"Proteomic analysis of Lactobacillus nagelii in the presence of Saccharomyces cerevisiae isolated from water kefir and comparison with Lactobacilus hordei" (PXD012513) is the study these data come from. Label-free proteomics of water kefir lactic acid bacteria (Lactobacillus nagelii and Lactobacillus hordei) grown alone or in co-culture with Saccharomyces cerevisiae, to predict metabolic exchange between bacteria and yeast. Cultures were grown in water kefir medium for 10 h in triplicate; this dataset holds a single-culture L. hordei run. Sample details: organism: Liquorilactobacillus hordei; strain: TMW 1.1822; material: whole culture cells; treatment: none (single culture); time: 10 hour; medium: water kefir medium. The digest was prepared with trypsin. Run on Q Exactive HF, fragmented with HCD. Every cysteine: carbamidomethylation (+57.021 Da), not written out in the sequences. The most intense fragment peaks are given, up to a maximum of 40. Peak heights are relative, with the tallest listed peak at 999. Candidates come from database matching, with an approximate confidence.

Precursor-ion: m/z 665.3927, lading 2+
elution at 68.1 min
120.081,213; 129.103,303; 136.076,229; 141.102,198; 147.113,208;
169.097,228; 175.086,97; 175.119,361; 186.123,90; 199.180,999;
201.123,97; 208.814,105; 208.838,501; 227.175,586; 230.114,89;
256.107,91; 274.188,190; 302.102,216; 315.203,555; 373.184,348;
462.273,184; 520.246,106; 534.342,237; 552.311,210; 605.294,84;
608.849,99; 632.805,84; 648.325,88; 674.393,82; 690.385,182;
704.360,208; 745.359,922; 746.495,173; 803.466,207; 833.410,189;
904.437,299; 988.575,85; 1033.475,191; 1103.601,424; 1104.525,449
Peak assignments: {"199.18": "a_2", "227.18": "b_2", "315.20": "y_3", "1103.60": "y_10", "129.10": "y_1-H2O", "120.08": "imm(F)", "552.31": "y_10++", "147.11": "y_1", "803.47": "y_7", "462.27": "y_4", "690.39": "y_6", "608.85": "y_11++", "201.12": "y_2-NH3", "988.58": "y_9"}
Proposed sequence: IIDGKIEVFPAK
Match probability: 99%
Also possible: -
Modifications: none; Molecular formula: C63H104N14O17; Precursor error: +0.3 ppm; Cleavages seen: 8 of 11; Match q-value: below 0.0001; Source protein: Metallo-beta-lactamase domain-containing protein (BSQ49_03255, A0A3Q8C910); Residues: 228-239; Species: Liquorilactobacillus hordei; Measured neutral mass: 1328.771 Da